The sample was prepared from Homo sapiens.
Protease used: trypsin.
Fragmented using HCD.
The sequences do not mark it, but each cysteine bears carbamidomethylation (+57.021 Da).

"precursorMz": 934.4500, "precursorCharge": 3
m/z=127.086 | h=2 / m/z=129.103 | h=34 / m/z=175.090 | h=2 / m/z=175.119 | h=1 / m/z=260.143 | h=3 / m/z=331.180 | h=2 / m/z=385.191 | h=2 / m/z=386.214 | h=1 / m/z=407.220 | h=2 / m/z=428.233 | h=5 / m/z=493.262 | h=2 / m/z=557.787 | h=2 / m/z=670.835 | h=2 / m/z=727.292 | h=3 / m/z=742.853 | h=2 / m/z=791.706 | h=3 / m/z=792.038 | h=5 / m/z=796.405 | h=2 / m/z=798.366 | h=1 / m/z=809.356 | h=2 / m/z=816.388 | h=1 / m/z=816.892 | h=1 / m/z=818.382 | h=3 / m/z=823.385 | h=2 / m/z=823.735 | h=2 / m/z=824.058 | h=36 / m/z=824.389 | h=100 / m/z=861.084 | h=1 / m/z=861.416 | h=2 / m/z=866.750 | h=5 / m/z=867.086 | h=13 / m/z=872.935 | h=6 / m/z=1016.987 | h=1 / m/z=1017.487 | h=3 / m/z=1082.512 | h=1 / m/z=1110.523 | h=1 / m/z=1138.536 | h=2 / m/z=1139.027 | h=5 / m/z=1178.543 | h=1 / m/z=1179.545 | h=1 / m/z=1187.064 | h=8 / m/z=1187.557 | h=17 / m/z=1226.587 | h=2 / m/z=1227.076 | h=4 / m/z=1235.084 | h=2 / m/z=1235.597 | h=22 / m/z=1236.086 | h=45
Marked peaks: y24+++ M+1 at 824.389 | y24+++ at 824.058 | y23++ M+1 at 1187.557 | y25+++ M+1 at 867.086 | y23++ at 1187.064 | y16++ at 872.935 | y25+++ at 866.750 | b4+ at 428.233 | y22++ M+1 at 1139.027 | y24-NH3++ at 1227.076 | y19++ M+1 at 1017.487 | y12++ at 670.835 | a2+ at 175.090 | y7++ at 407.220 | y11-NH3+ at 1226.587 | y14++ at 742.853 | y10++ at 557.787 | y22++ at 1138.536 | y7-NH3+ at 796.405 | y9++ at 493.262 | b3+ at 331.180 | y1+ at 175.119 | y15++ M+1 at 816.892 | y19++ at 1016.987 | y3+ at 386.214 | y23-NH3++ at 1178.543 | y15++ at 816.388
Sequences that fit:
- AMKPPGGESSNLFGSPEEATPSSRPNR with an M+1 precursor	60%
- AMKPPGGESSN[Deamidated]LFGSPEEATPSSRPNR	30%
The extra dalton could be deamidation or an isotope peak.
Protein's organism: Homo sapiens; Measured neutral mass: 2800.328 Da (M+1 peak)